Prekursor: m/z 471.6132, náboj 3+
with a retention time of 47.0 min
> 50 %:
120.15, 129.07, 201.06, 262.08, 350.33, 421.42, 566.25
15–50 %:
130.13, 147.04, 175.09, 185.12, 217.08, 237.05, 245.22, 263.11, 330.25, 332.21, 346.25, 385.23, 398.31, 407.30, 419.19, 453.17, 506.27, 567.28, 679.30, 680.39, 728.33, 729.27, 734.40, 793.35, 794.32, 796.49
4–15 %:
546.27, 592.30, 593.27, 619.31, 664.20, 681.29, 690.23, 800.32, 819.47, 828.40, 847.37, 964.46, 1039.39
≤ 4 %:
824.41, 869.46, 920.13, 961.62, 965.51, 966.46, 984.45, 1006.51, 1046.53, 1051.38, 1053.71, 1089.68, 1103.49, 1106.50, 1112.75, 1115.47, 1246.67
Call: VHLVGIDIFSGKK (prob. 99%)
Molecular formula: C66H109N17O17 | Precursor error: -0.7 ppm | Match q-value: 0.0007 | Protein match: Eukaryotic translation initiation factor 5A (eif5a.S, A0A1L8G435) | Location: 56-68 | Species: Xenopus laevis | Observed mass: 1411.818 Da | Order taken from the database: V1-H2, L3-V4, G11-K12
Matched peaks: 566.25 = y5, 129.07 = y1-H2O, 120.15 = F immonium, 567.28 = y5 iso1, 419.19 = y4, 237.05 = b2, 332.21 = y3, 679.30 = y6, 794.32 = y7, 506.27 = b5, 147.04 = y1, 734.40 = b7, 619.31 = b6, 964.46 = y9, 819.47 = a8, 847.37 = b8, 965.51 = y9 iso1

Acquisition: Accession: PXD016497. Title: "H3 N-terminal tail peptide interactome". Organism of origin: Xenopus laevis. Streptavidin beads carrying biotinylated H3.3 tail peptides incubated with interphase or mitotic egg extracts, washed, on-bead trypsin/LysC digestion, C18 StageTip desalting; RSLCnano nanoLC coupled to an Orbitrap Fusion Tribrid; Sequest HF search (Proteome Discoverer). Protease for the digest: trypsin. Peptide fragmentation: HCD. The fragment scans are low resolution (about ±0.5 m/z).